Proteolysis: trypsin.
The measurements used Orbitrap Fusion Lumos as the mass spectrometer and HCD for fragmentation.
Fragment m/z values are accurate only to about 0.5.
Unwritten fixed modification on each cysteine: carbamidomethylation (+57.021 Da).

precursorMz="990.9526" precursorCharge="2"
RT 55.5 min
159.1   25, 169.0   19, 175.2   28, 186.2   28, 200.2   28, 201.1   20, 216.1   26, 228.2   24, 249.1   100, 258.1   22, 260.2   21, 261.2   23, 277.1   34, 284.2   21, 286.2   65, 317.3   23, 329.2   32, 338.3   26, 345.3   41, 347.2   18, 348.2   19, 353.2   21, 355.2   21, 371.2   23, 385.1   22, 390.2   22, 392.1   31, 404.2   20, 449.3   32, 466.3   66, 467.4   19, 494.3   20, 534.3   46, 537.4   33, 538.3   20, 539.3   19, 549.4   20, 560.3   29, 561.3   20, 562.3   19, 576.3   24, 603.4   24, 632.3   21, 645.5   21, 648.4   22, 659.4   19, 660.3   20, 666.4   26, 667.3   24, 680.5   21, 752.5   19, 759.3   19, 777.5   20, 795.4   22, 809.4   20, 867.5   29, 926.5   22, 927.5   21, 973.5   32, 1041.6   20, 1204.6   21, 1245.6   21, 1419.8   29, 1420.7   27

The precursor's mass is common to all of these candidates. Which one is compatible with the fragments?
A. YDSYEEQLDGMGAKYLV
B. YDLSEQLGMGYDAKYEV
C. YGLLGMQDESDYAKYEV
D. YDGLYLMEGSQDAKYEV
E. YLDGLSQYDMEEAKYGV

YLDGLSQYDMEEAKYGV, labeled E.

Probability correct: 0.99
What each peak is:
  175.2 y2
  338.3 y3
  466.3 y4
  537.4 y5
  666.4 y6
  795.4 y7
  926.5 y8
  1041.6 y9
  1204.6 y10
  1419.8 y12
  277.1 b2
  392.1 b3
  449.3 b4
  562.3 b5
  777.5 b7
  648.4 y6-18
  249.1 a2
  534.3 a5
  467.4 y4 iso1
  1420.7 y12 iso1